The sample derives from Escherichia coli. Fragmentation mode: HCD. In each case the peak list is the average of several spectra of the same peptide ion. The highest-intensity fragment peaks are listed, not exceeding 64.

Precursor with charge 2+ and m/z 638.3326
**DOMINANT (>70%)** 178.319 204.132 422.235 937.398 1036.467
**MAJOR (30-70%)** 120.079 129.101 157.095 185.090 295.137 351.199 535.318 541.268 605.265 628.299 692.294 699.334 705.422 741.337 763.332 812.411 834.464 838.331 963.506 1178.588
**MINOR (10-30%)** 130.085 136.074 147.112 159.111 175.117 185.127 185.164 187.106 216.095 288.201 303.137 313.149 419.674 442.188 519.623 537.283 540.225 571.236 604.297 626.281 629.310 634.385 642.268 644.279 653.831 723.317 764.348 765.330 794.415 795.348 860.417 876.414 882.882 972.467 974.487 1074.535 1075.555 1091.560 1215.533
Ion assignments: y4 (422.235); y2 (204.132); y3 (351.199); y11 (1178.588); y9 (963.506); y5 (535.318); b3-H2O (295.137); a2 (157.095); b7 (741.337); b2 (185.090); y8 (834.464); y7 (705.422); imm(F) (120.079); y1-H2O (129.101); y6 (634.385); b6 (642.268); y10 (1091.560); y10-NH3 (1074.535); internal SQ (216.095); y10-H2O^2 (537.283); b4 (442.188); internal IA (185.127); y1 (147.112); b7-H2O (723.317); b3 (313.149); y2-NH3 (187.106); b5 (571.236); y10-NH3 iso1 (1075.555); y1-NH3 (130.085)
What it could be:
  PSQEEAVIAFGK - very high, 99%
Mods: none; Intensity explained: 51%; Backbone bonds with an ion: 11 of 11; Source protein: DNA-binding dual transcriptional regulator OmpR (ompR, P0AA16); Position in protein: 131-142; Taxon: Escherichia coli